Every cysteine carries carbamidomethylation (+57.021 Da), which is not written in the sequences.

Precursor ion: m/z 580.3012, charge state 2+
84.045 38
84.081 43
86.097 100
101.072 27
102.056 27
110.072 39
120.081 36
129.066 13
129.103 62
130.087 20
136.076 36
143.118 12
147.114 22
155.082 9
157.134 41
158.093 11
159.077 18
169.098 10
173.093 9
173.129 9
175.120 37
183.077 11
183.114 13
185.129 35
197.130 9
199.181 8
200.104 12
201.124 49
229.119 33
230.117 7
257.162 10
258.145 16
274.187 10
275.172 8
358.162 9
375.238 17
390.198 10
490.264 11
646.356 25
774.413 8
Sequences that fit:
- VEEVEALDQK, 99%
PTMs: none | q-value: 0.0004 | Protein match: Alpha-1,4 glucan phosphorylase (PYGB, H0WCW9) | Observed mass: 1158.588 Da | Residues whose order the peaks leave open: V1-E2, V4-L7
Assignments:
- 147.11: y1
- 275.17: y2
- 390.20: y3
- 229.12: b2
- 358.16: b3
- 129.10: y1-H2O
- 130.09: y1-NH3
- 257.16: y2-H2O
- 258.15: y2-NH3
- 201.12: a2
- 84.05: Imm-E-H2O
- 84.08: Imm-K-NH3
- 86.10: Imm-L/I
- 101.07: Imm-Q
- 102.06: Imm-E

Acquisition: The study covers Rattus norvegicus and Cavia porcellus. The sample: run type: fraction series; material: cochlea (whole tissue); health: healthy; extract: SDS-PAGE in-gel trypsin digest; fraction: gel slice 3. Proteins were digested with trypsin. Tandem mass spectra were obtained on Q Exactive by means of HCD fragmentation.